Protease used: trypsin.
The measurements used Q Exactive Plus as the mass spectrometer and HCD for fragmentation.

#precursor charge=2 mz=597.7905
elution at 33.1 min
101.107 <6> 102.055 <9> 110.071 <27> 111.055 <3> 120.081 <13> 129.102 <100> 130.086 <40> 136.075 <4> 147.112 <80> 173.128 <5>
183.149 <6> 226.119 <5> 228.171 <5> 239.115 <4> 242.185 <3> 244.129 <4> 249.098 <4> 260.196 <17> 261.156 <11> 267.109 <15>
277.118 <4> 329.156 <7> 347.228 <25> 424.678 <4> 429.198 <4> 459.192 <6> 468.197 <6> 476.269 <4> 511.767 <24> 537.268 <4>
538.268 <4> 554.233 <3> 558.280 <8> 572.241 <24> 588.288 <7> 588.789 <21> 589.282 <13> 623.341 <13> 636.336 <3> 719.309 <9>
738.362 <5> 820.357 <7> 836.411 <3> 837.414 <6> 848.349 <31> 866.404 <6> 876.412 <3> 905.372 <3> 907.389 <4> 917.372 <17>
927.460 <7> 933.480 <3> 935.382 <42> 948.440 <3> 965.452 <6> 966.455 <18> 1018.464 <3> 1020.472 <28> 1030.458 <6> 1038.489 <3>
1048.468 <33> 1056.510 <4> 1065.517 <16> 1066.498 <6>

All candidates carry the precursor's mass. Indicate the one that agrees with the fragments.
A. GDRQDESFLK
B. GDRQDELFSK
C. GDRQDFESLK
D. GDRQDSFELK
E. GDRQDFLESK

C; GDRQDFESLK. Matches among the b and y ions: 10 for A, 7 for B, 15 for C, 10 for D and 9 for E.

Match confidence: very strong, 99%
Labelled peaks: 129.102 (y1-H2O) | 147.112 (y1) | 935.382 (b8) | 130.086 (y1-NH3) | 1048.468 (b9) | 848.349 (b7) | 1020.472 (a9) | 347.228 (y3) | 511.767 (y8++) | 572.241 (b5) | 588.789 (precursor-H2O++) | 260.196 (y2) | 917.372 (b8-H2O) | 120.081 (F immonium) | 589.282 (precursor-NH3++) | 623.341 (y5) | 102.055 (E immonium) | 719.309 (b6) | 820.357 (a7) | 329.156 (b3) | 468.197 (b8++) | 1030.458 (b9-H2O) | 459.192 (b8-H2O++) | 101.107 (K immonium) | 738.362 (y6) | 907.389 (a8) | 476.269 (y4) | 424.678 (b7++) | 277.118 (int. FE) | 554.233 (b5-H2O) | 242.185 (y2-H2O)
Likely also present: KVEAEVFENK/2 at m/z 596.81, with 228.171 (b2) | 261.156 (y2) | 537.268 (y4) | 636.336 (y5) | 836.411 (y7) | 965.452 (y8)